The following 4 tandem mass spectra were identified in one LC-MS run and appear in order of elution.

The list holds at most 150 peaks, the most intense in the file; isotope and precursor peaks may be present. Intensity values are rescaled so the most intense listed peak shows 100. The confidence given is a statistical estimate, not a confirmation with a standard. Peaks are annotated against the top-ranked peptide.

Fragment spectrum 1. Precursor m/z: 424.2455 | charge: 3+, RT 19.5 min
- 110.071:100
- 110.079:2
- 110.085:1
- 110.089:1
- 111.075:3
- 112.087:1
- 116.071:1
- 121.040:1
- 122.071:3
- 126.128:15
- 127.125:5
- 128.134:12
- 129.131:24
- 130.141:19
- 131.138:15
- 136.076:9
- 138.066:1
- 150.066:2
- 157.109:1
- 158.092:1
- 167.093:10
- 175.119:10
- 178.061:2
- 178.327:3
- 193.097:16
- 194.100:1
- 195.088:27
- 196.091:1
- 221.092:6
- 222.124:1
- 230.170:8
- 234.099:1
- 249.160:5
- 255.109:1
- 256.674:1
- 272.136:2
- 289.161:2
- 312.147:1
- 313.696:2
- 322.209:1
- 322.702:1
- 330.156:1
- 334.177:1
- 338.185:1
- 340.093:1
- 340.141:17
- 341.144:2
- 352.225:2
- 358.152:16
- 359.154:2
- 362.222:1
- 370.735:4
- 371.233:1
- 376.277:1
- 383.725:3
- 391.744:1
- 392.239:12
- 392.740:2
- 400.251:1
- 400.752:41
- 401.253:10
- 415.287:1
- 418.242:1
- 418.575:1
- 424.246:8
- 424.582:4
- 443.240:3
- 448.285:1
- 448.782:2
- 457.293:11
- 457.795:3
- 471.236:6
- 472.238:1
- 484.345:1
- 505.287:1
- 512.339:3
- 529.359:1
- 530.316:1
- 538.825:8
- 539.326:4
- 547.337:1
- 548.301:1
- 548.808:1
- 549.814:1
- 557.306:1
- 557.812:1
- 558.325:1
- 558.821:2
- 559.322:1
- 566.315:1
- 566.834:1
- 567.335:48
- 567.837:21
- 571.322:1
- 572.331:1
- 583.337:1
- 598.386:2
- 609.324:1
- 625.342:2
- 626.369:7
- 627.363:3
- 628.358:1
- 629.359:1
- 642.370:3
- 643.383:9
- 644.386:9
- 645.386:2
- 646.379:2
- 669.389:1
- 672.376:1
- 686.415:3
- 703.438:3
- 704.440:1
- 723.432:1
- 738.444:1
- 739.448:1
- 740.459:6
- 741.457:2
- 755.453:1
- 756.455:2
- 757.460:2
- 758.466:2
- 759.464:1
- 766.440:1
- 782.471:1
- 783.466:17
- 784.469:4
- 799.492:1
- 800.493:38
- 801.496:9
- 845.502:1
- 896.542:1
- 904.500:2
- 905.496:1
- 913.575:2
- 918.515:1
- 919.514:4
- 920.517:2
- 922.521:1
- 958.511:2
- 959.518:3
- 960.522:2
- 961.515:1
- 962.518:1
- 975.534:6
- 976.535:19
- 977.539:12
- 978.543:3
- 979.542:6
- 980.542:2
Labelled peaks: 175.119 (y1 +R), 289.161 (y2 +N), 703.438 (y4 +GK(tmt)), 352.225 (y4++), 800.493 (y5 +P), 400.752 (y5++), 913.575 (y6 +I), 457.293 (y6++), 538.825 (y7++ +Y), 567.335 (y8++ +G), 195.088 (b2 +HG), 358.152 (b3 +Y), 471.236 (b4 +I), 157.109 (y1-H2O), 158.092 (y1-NH3), 272.136 (y2-NH3), 686.415 (y4-NH3), 783.466 (y5-NH3), 392.239 (y5-NH3++), 448.782 (y6-NH3++), 530.316 (y7-NH3++), 558.821 (y8-NH3++), 340.141 (b3-H2O), 167.093 (a2), 330.156 (a3), 443.240 (a4), 418.242 (parent-H2O+++), 424.246 (parent+++), 193.097 (int(GY-CO)), 221.092 (int(GY)), 334.177 (int(GYI)), 415.287 (int(GK(tmt))), 512.339 (int(PGK(tmt))), 110.071 (imm(H)), 112.087 (imm(R-NH3)), 136.076 (imm(Y)), 230.170 (whole tag), 126.128 (reporter), 127.125 (reporter), 128.134 (reporter), 129.131 (reporter), 130.141 (reporter), 131.138 (reporter), 194.100 (int(GY-CO) isotope), 196.091 (b2 isotope), 341.144 (b3-H2O isotope), 359.154 (b3 isotope), 392.740 (y5-NH3++ isotope), 401.253 (y5++ isotope), 418.575 (parent-H2O+++ isotope), 424.582 (parent+++ isotope), 457.795 (y6++ isotope), 472.238 (b4 isotope), 539.326 (y7++ isotope), 559.322 (y8-NH3++ isotope), 567.837 (y8++ isotope), 704.440 (y4 isotope), 784.469 (y5-NH3 isotope), 801.496 (y5 isotope)
Likeliest peptide: HGYIPGK(tmt)NR
Conf.: secure
Next best: none

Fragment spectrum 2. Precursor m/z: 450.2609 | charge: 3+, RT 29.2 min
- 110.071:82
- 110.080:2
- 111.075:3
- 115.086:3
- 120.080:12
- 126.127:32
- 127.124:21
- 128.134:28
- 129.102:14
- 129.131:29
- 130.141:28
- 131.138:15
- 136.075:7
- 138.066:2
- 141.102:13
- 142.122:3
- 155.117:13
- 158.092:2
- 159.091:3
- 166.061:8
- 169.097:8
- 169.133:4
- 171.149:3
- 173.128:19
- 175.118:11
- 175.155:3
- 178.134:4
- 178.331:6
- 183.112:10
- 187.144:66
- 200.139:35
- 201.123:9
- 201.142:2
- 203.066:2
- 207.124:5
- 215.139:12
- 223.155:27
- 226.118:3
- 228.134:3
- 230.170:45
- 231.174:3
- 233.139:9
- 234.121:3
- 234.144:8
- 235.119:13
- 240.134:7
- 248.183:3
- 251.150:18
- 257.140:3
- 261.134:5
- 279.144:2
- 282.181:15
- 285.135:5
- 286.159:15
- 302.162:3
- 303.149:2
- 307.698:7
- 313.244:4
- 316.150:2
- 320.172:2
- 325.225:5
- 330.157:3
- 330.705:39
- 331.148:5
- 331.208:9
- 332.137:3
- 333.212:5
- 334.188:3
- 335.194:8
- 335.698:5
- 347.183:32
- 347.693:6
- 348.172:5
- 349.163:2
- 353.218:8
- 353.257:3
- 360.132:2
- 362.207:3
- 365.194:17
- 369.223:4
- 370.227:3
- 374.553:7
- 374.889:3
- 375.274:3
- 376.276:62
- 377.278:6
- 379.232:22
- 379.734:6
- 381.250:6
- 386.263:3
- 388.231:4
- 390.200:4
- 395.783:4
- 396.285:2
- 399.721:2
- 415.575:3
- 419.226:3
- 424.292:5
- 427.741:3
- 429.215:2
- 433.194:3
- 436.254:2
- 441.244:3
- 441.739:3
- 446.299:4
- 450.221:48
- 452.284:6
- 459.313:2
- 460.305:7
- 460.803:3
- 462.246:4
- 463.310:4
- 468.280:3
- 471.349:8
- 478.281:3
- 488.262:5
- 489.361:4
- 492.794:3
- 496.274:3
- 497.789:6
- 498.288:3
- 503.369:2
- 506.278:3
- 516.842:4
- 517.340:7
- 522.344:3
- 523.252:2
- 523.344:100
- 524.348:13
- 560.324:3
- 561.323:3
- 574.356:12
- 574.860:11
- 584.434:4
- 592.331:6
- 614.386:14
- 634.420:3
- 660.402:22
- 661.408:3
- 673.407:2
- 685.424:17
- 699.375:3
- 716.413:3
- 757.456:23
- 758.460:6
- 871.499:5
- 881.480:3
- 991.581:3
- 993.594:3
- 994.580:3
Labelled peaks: 376.276 (y1 +K(tmt)), 523.344 (y2 +F), 660.402 (y3 +H), 330.705 (y3++), 757.456 (y4 +P), 379.232 (y4++), 871.499 (y5 +N), 436.254 (y5++), 492.794 (y6++ +I), 374.553 (y7+++ +H), 228.134 (b2 +NI), 365.194 (b3 +H), 478.281 (b4 +I), 427.741 (y5-NH3++), 347.183 (b3-H2O), 200.139 (a2), 207.124 (int(PH-CO)), 223.155 (int(IH-CO)), 235.119 (int(PH)), 251.150 (int(IH)), 257.140 (int(HF-CO)), 285.135 (int(HF)), 349.163 (int(NPH)), 462.246 (int(HINP)), 110.071 (imm(H)), 120.080 (imm(F)), 230.170 (whole tag), 126.127 (reporter), 127.124 (reporter), 128.134 (reporter), 129.131 (reporter), 130.141 (reporter), 131.138 (reporter), 111.075 (imm(H) isotope), 201.142 (a2 isotope), 231.174 (whole tag isotope), 331.208 (y3++ isotope), 374.889 (y7+++ isotope), 377.278 (y1 isotope), 379.734 (y4++ isotope), 524.348 (y2 isotope), 661.408 (y3 isotope), 758.460 (y4 isotope)
Likeliest peptide: NIHINPHFK(tmt)
Conf.: secure
Next best: none

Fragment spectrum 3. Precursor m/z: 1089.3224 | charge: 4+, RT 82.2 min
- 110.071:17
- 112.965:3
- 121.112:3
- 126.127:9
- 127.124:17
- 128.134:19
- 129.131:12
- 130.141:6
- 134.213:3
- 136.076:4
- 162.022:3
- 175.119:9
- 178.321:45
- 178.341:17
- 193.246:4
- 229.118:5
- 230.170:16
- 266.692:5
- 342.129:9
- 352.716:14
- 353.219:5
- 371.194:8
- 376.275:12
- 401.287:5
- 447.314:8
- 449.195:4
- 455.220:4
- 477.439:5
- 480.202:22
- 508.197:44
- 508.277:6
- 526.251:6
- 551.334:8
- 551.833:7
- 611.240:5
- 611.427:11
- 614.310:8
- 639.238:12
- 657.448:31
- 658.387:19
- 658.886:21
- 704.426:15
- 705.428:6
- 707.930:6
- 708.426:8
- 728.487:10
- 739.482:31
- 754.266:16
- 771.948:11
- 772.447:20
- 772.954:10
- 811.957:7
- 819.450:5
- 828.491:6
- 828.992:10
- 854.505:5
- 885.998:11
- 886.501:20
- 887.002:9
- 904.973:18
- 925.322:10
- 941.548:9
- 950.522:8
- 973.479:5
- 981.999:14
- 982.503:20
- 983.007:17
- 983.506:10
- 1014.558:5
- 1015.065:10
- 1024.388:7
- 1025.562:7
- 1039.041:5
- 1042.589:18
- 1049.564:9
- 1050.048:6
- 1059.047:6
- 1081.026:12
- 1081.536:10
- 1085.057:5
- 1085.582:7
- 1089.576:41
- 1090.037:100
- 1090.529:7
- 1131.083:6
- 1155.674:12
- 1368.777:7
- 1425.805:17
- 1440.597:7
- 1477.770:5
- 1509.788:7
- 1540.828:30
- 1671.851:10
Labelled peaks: 376.275 (y1 +K(tmt)), 266.692 (y2++ +R), 704.426 (y4 +GD), 352.716 (y4++), 819.450 (y5 +N(deam)), 982.503 (y6 +Y), 981.999 (y16++), 551.334 (b6++), 658.387 (b8++ +VD), 771.948 (b10++ +VQ), 828.491 (b11++ +I), 885.998 (b12++ +D), 1014.558 (b14++ +QE), 973.479 (y16-NH3++), 1049.564 (b15-NH3++), 1131.083 (b16-NH3++), 342.129 (int(PED)), 526.251 (int(PEDIA)), 136.076 (imm(Y)), 230.170 (whole tag), 126.127 (reporter), 127.124 (reporter), 128.134 (reporter), 129.131 (reporter), 130.141 (reporter), 353.219 (y4++ isotope), 551.833 (b6++ isotope), 658.886 (b8++ isotope), 705.428 (y4 isotope), 772.447 (b10++ isotope), 772.954 (b10++ 2nd isotope), 828.992 (b11++ isotope), 886.501 (b12++ isotope), 887.002 (b12++ 2nd isotope), 983.506 (y6 isotope), 1015.065 (b14++ isotope)
Likeliest peptide: (tmt)-IATK(tmt)NDVDVQIDQESYLPEDIAGGVEIYN(deam)GDRK(tmt) isolated at M+1
Conf.: probable
Next best: none

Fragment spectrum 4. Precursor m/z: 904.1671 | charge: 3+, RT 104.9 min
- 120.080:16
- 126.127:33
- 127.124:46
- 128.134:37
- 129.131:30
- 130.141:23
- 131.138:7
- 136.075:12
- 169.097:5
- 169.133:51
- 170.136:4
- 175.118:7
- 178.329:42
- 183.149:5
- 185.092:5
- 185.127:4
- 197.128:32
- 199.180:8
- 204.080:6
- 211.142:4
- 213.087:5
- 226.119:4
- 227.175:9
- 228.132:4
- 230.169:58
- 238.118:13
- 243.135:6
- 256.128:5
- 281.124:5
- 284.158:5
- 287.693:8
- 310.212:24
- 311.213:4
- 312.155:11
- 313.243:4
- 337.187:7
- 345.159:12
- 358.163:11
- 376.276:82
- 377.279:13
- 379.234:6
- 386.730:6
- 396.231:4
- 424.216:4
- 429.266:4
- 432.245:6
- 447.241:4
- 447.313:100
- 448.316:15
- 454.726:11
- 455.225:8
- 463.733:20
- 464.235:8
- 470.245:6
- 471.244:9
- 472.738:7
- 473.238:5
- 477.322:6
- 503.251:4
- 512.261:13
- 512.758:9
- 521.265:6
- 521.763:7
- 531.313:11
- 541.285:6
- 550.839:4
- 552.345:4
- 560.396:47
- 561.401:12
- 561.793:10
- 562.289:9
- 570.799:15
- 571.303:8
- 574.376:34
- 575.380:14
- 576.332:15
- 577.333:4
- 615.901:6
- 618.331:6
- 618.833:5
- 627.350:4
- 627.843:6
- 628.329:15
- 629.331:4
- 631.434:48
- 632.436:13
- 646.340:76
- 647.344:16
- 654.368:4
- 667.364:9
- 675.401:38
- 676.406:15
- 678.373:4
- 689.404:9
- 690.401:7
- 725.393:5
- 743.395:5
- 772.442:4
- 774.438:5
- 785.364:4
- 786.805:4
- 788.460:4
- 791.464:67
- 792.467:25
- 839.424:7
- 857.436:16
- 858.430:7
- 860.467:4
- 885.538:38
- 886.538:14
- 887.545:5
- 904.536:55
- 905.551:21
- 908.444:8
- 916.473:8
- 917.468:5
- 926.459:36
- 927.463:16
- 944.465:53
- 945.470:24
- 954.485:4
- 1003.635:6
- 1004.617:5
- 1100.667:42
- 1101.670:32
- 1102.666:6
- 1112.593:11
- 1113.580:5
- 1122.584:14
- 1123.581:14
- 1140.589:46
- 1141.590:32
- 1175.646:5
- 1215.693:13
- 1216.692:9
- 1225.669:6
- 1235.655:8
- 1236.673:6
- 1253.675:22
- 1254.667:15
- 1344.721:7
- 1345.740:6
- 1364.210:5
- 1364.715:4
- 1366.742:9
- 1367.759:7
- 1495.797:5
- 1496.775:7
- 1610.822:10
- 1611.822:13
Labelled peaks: 376.276 (y1 +K(tmt)), 447.313 (y2 +A), 560.396 (y3 +L), 631.434 (y4 +A), 791.464 (y5 +C(cam)), 1100.667 (y8 +PVL), 550.839 (y8++), 1215.693 (y9 +D), 432.245 (b1 +(tmt)-W(ox)), 531.313 (b2 +V), 646.340 (b3 +D), 743.395 (b4 +P), 857.436 (b5 +N), 944.465 (b6 +S), 1140.589 (b8 +PV), 1253.675 (b9 +L), 1495.797 (b11 +LE), 1610.822 (b12 +D), 774.438 (y5-NH3), 628.329 (b3-H2O), 839.424 (b5-H2O), 926.459 (b6-H2O), 1122.584 (b8-H2O), 1235.655 (b9-H2O), 916.473 (a6), 1112.593 (a8), 1225.669 (a9), 169.133 (int(PV-CO)), 185.092 (int(SP)), 185.127 (int(AL)), 197.128 (int(PV)), 199.180 (int(LL-CO)), 213.087 (int(DP)), 227.175 (int(LL)), 243.135 (int(LE)), 284.158 (int(SPV)), 310.212 (int(PVL)), 312.155 (int(VDP)), 345.159 (int(LC(cam)A)), 358.163 (int(LED)), 470.245 (int(PVLC(cam))), 471.244 (int(LLED)), 654.368 (int(PVLC(cam)AL)), 667.364 (int(PVLLED)), 230.169 (whole tag), 126.127 (reporter), 127.124 (reporter), 128.134 (reporter), 129.131 (reporter), 130.141 (reporter), 131.138 (reporter), 170.136 (int(PV-CO) isotope), 311.213 (int(PVL) isotope), 377.279 (y1 isotope), 448.316 (y2 isotope), 561.401 (y3 isotope), 629.331 (b3-H2O isotope), 632.436 (y4 isotope), 647.344 (b3 isotope), 792.467 (y5 isotope), 927.463 (b6-H2O isotope), 945.470 (b6 isotope), 1101.670 (y8 isotope), 1102.666 (y8 2nd isotope), 1123.581 (b8-H2O isotope), 1141.590 (b8 isotope), 1216.692 (y9 isotope), 1254.667 (b9 isotope), 1611.822 (b12 isotope)
Likeliest peptide: (tmt)-W(ox)VDPNSPVLLEDPVLC(cam)ALAK(tmt)
Conf.: probable
Next best: none

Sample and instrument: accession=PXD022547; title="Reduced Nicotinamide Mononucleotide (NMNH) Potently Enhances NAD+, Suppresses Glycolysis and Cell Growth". Taxonomy: Homo sapiens. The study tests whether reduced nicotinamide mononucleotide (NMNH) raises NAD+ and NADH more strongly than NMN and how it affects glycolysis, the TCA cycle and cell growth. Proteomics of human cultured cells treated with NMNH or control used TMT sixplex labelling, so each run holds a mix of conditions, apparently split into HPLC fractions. Proteins extracted in 8 M urea, reduced, alkylated, trypsin digested 14 h, TMT sixplex labelled, pooled, desalted, HPLC fractionated; nano-LC-MS/MS on Orbitrap Fusion Lumos in data-dependent acquisition. Sample details: material: cultured cells. enzyme=trypsin. Spectra from Orbitrap Fusion Lumos, fragmentation method HCD.